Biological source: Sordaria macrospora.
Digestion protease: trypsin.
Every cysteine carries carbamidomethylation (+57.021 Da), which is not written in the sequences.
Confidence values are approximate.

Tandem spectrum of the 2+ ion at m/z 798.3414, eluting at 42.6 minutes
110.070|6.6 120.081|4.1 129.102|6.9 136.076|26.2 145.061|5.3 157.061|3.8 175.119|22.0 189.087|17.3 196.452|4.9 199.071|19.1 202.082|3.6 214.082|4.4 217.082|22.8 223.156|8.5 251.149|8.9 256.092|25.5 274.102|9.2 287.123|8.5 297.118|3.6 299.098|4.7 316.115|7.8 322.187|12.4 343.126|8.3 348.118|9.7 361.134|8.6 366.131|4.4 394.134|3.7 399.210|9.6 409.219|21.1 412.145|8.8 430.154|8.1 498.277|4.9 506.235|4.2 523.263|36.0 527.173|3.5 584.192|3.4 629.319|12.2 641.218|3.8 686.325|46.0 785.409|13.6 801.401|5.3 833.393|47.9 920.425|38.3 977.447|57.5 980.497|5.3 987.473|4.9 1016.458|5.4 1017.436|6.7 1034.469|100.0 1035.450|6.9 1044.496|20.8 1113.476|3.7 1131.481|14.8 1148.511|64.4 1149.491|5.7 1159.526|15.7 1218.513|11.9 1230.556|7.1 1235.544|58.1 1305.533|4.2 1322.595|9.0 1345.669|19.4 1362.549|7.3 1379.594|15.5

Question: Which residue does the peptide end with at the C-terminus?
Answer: Arginine, R.

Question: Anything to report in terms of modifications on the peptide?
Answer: Nope.

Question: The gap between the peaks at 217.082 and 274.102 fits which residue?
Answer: The two peaks differ by 57.020; this matches glycine (G), residue mass 57.021.

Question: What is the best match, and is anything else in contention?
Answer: DTGSSNGGSFYNSFR
Estimated confidence: 99%

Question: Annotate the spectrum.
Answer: 1034.469 y9, 1148.511 y10, 1235.544 y11, 977.447 y8, 833.393 y6, 686.325 y5, 920.425 y7, 523.263 y4, 136.076 immonium Y, 256.092 b3-H2O, 217.082 b2, 175.119 y1, 409.219 y3, 199.071 b2-H2O, 189.087 a2, 1379.594 y13, 1131.481 y10-NH3, 322.187 y2, 1218.513 y11-NH3, 274.102 b3, 361.134 b4, 343.126 b4-H2O, 430.154 b5-H2O, 1017.436 y9-NH3, 1016.458 y9-H2O, 145.061 internal GS, 506.235 y4-NH3, 120.081 immonium F, 202.082 internal SN
Probable second peptide in the scan: DSYADGWGVM(+15.99)VSHR/2 at m/z 798.35, with 366.131 b3, 399.210 y3, 498.277 y4, 801.401 y7, 1044.496 y9, 1159.526 y10